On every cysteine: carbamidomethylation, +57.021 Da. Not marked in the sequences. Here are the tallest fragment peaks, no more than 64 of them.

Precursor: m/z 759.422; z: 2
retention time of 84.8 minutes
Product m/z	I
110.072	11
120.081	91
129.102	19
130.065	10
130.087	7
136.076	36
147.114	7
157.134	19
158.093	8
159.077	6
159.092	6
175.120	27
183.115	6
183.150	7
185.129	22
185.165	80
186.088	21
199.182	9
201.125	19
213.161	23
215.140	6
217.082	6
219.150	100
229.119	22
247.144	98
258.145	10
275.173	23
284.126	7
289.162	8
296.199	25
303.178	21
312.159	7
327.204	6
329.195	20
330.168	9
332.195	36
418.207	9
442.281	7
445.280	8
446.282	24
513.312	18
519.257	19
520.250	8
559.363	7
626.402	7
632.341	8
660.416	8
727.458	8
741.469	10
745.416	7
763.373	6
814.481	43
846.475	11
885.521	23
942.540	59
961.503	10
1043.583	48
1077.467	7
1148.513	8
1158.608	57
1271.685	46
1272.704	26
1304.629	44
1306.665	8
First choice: FVIDTGASTIALGPR (prob. 0.99)
Mods: none
Elemental formula: C68H112N18O21
Theoretical neutral mass: 1516.8249 Da
Bond coverage: 12 of 14
Residues whose order the peaks leave open: F1-V2, G13-P14
Peak identities: 120.081 -> immonium F | 157.134 -> internal-IA-CO | 158.093 -> y1-NH3 | 159.077 -> internal-TG | 175.120 -> y1 | 185.129 -> internal-IA | 185.165 -> internal-VI-CO | 201.125 -> internal-ID-CO | 213.161 -> internal-VI | 215.140 -> internal-TI | 217.082 -> internal-DT | 219.150 -> a2 | 229.119 -> internal-ID | 247.144 -> b2 | 312.159 -> internal-IDT-H2O | 329.195 -> y3 | 330.168 -> internal-IDT | 442.281 -> y4 | 513.312 -> y5 | 626.402 -> y6 | 727.458 -> y7 | 814.481 -> y8 | 885.521 -> y9 | 942.540 -> y10 | 1043.583 -> y11 | 1158.608 -> y12 | 1271.685 -> y13

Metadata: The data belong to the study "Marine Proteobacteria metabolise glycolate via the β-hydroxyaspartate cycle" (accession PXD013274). This sample is of Paracoccus denitrificans PD1222 origin. Sample conditions: strain: PD1222; material: cells; time: mid-exponential phase; extract: SDS lysate, tryptic peptides (SP3). Enzymatic digestion was performed using trypsin. The instrument was Q Exactive.